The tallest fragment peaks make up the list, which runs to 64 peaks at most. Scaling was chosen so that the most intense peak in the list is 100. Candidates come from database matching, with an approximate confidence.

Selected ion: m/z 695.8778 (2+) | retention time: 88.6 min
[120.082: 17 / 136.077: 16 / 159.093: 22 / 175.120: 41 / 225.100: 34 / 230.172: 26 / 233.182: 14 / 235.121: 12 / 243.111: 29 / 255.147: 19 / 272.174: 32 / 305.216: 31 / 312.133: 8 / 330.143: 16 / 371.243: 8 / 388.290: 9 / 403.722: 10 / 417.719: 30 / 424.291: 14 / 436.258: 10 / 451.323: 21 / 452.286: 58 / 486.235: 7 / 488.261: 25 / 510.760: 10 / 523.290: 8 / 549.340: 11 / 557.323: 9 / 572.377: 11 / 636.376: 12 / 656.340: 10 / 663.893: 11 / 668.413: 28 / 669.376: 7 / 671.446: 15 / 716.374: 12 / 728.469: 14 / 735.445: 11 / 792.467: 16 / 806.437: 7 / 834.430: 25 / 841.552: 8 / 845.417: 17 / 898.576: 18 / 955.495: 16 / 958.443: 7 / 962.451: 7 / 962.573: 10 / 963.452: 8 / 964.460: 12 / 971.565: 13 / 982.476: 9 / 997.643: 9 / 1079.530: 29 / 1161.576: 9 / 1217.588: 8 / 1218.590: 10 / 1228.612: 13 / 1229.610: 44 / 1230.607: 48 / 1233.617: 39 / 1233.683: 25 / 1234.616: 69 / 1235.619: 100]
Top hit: [TMTpro]-MGGFHWVPR (confidence 99%)
Mods: a TMTpro tag on the N-terminus
Error: +7.9 ppm
Intensity explained: 22%
Backbone bonds with an ion: 5 of 8
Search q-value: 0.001
Neutral mass: 1389.741 Da
Fragment matches:
mz,ion
120.082,immonium F
159.093,immonium W
175.120,y1
255.147,y2-NH3
272.174,y2
305.216,cleaved tag
371.243,y3
417.719,b5++
436.258,b1
510.760,b6++
557.323,y4
806.437,a5
834.430,b5
955.495,y8

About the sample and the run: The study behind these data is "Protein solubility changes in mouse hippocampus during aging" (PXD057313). The sample material stems from Mus musculus. Sample details: run type: fraction series; material: hippocampus; fraction: 20. Enzymatic digestion was performed using trypsin. Instrument = Orbitrap Exploris 480; fragmentation = HCD.